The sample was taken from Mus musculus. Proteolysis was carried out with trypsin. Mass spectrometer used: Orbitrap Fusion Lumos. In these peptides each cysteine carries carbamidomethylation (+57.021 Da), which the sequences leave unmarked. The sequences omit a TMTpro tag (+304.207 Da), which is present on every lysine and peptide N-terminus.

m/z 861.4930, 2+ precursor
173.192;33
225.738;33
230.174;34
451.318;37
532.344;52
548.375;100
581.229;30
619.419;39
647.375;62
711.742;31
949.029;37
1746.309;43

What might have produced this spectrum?
VQDINDNAPK (very high)

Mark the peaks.
y1 = 451.318, b2 = 532.344, y2 = 548.375, y3 = 619.419, b3 = 647.375

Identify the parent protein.
Cadherin 18 (Cdh18, E9Q9Q6), residues 149 to 158.

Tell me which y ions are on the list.
y1, y2 and y3.

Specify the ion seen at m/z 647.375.
At m/z 647.375: b3, corresponding to the first 3 residues (VQD), charge 1+.

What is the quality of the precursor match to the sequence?
Taking 861.4875 as the calculated m/z, the error equals +6.4 ppm.